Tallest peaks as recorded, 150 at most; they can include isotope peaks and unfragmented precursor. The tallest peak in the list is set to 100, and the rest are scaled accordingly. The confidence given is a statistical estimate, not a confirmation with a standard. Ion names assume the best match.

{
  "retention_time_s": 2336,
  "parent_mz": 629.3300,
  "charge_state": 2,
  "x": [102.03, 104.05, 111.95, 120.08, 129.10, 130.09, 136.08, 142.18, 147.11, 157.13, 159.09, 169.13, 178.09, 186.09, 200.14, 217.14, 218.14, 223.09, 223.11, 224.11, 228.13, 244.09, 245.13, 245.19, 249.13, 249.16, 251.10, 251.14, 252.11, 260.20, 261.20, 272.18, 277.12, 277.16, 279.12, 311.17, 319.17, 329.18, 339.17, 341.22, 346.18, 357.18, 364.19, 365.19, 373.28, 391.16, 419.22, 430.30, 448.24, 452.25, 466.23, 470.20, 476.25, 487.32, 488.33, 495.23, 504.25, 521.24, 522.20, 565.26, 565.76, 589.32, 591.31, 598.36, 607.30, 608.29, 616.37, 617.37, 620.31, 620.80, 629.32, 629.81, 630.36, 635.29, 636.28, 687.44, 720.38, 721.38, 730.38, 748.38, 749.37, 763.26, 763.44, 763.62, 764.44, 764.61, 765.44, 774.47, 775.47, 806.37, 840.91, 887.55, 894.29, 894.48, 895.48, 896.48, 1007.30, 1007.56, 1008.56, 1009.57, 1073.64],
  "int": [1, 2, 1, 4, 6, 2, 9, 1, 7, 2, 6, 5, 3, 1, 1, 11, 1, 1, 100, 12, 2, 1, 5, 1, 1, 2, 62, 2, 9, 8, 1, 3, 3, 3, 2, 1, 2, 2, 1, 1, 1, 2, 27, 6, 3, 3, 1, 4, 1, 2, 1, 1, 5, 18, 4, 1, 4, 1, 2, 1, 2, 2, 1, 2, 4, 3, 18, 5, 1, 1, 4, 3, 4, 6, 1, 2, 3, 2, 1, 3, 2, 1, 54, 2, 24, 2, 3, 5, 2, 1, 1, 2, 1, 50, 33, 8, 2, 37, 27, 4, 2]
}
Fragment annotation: 147.11 y1; 260.20 y2; 373.28 y3; 430.30 y4; 487.32 y5; 616.37 y6; 763.44 y7; 894.48 y8; 1007.56 y9; 251.10 b2; 364.19 b3; 495.23 b4; 129.10 y1-18; 130.09 y1-17; 598.36 y6-18; 346.18 b3-18; 223.11 a2; 217.14 int. LM-28; 228.13 int. GGI; 244.09 int. EGG; 245.13 int. LM; 249.16 int. YL-28; 277.12 int. FE; 277.16 int. YL; 279.12 int. MF; 341.22 int. GGIL; 357.18 int. EGGI; 391.16 int. FEGG; 521.24 int. LMFE; 104.05 imm(M); 120.08 imm(F); 136.08 imm(Y); 218.14 int. LM-28 M+1; 224.11 a2 M+1; 252.11 b2 M+1; 261.20 y2 M+1; 365.19 b3 M+1; 488.33 y5 M+1; 617.37 y6 M+1; 764.44 y7 M+1; 765.44 y7 M+2; 895.48 y8 M+1; 896.48 y8 M+2; 1008.56 y9 M+1; 1009.57 y9 M+2
Peptide: SYLMFEGGILK 99%
PTMs: none; Calculated monoisotopic mass: 1256.6475 Da; Precursor error: -1.6 ppm; Cleavages seen: 9 of 10; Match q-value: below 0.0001; Species: Cellulophaga lytica; Residues whose order the peaks leave open: S1-Y2

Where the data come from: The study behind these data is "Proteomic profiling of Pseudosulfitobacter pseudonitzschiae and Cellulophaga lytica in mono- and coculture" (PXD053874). Species in the dataset: Cellulophaga lytica and Pseudosulfitobacter pseudonitzschiae. Sample conditions: material: cells from agar colonies; medium: RMAR agar (1.2% agar). The sample was digested using trypsin. Mass spectrometer Orbitrap Exploris 480, fragmentation HCD.